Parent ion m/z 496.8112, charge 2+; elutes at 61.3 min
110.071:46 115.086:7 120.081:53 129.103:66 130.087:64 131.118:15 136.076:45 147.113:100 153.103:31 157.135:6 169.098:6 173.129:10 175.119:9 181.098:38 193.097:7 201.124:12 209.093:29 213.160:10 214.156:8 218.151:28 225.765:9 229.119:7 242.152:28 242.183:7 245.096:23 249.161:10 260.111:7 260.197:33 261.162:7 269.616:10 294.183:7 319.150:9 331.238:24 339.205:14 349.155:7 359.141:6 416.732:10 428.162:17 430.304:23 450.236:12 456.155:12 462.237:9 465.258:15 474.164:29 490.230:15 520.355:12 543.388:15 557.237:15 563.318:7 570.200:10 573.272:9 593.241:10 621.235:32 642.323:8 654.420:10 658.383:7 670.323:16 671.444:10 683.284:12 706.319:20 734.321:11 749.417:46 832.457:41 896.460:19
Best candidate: (-17.03)-QPIQIVLAK
P(correct): 0.50
Could also be: (-17.03)-QPLQIVLAK (confidence 0.50)
These differ only by I and L, which have the same mass.
Measured neutral mass: 991.608 Da
Peak assignments, assuming the first: 129.103 = y1-18, 130.087 = y1-17, 147.113 = y1, 181.098 = a2, 201.124 = y2-17, 209.093 = b2, 218.151 = y2, 294.183 = a3, 331.238 = y3, 339.205 = int PIQ, 430.304 = y4, 450.236 = b4, 543.388 = y5, 563.318 = b5, 654.420 = y6-17, 671.444 = y6

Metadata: The protease used was trypsin. Fragmented using HCD.